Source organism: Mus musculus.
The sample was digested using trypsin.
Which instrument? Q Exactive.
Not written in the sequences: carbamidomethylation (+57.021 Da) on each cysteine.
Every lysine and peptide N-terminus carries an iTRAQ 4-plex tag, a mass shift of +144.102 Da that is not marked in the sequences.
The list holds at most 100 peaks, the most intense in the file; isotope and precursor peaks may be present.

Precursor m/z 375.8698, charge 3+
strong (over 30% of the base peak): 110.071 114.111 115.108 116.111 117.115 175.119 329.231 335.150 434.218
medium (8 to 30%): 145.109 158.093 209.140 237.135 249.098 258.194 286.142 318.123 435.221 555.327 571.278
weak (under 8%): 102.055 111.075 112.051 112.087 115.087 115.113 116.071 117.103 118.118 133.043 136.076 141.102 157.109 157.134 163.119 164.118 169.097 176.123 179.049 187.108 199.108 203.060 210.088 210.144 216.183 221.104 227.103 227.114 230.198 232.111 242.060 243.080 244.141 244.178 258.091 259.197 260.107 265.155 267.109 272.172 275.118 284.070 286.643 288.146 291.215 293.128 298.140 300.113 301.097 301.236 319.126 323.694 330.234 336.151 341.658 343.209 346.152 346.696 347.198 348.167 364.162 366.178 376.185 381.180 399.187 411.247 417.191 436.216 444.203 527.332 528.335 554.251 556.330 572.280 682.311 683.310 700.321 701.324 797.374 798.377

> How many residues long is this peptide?
8 residues in total.

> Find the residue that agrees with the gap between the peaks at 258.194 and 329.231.
With a residue mass of 71.037, alanine (A) matches the gap of 71.037.

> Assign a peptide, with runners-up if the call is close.
IAPEHVCR
Confidence: 99%

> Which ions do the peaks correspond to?
175.119 is y1, 335.150 is y2, 434.218 is y3, 571.278 is y4, 286.142 is y4²⁺, 700.321 is y5, 797.374 is y6, 399.187 is y6²⁺, 258.194 is b1, 329.231 is b2, 555.327 is b4, 346.696 is b5²⁺, 157.109 is y1-H2O, 158.093 is y1-NH3, 318.123 is y2-NH3, 417.191 is y3-NH3, 554.251 is y4-NH3, 682.311 is y5-H2O, 341.658 is y5-H2O²⁺, 230.198 is a1, 301.236 is a2, 527.332 is a4, 141.102 is AP-CO internal, 169.097 is AP internal, 199.108 is PE-CO internal, 209.140 is HV-CO internal, 227.103 is PE internal, 232.111 is VC-CO internal, 237.135 is HV internal, 249.098 is EH-H2O internal, 260.107 is VC internal, 267.109 is EH internal, 298.140 is APE internal, 346.152 is PEH-H2O internal, 348.167 is EHV-H2O internal, 364.162 is PEH internal, 366.178 is EHV internal, 102.055 is immonium E, 110.071 is immonium H, 112.087 is immonium R-NH3, 133.043 is immonium C(cam), 145.109 is cleaved tag, 114.111 is reporter, 115.108 is reporter, 115.113 is reporter, 116.111 is reporter, 117.103 is reporter, 117.115 is reporter, 111.075 is immonium H isotope, 118.118 is reporter isotope, 176.123 is y1 isotope, 210.144 is HV-CO internal isotope, 259.197 is b1 isotope, 286.643 is y4²⁺ isotope, 319.126 is y2-NH3 isotope, 330.234 is b2 isotope, 336.151 is y2 isotope, 347.198 is b5²⁺ isotope, 435.221 is y3 isotope, 528.335 is a4 isotope, 556.330 is b4 isotope, 572.280 is y4 isotope, 683.310 is y5-H2O isotope, 701.324 is y5 isotope, 798.377 is y6 isotope

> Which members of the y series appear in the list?
y1, y2, y3, y4, y5 and y6.

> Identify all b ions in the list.
b1, b2, b4 and b5.

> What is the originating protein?
Histone H2A-Bbd type 1 (H2ab1, Q9CQ70), residues 76 to 83.

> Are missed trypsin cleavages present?
None.